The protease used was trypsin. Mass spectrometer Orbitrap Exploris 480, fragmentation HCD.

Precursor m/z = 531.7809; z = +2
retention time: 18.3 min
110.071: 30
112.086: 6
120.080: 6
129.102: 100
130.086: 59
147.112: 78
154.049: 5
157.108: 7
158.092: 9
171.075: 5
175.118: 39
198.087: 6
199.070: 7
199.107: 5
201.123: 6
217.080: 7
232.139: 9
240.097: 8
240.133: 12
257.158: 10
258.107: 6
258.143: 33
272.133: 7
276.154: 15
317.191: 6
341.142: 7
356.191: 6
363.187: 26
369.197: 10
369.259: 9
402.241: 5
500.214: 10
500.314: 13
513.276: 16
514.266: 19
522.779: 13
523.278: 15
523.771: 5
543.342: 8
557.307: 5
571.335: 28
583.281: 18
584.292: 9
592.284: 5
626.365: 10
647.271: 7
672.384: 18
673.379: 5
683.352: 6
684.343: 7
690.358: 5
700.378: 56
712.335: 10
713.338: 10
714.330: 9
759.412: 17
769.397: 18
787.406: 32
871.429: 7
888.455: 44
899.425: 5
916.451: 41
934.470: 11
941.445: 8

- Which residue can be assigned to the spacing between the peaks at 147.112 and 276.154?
  That is a gap of 129.042, so it matches glutamate (E) (residue mass 129.043).

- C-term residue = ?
  It is lysine (K).

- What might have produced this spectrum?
  #1 RLVMAESEK (prob. 99%)

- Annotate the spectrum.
  y1 +K 147.112 | y2 +E 276.154 | y3 +S 363.187 | b3 +RLV 369.259 | b5 +MA 571.335 | b6 +E 700.378 | b7 +S 787.406 | b8 +E 916.451 | y1-H2O 129.102 | y1-NH3 130.086 | y2-H2O 258.143 | b6-NH3 683.352 | b7-H2O 769.397 | b8-NH3 899.425 | a5 543.342 | a6 672.384 | a7 759.412 | a8 888.455 | precursor-H2O 2+ 522.779 | int. ES-H2O 199.070 | int. ES 217.080 | immonium R-NH3 112.086 | precursor-H2O 2+ 13C 523.278

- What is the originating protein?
  Nuclear mitotic apparatus protein 1 (NUMA1, Q14980), residues 1253 to 1261.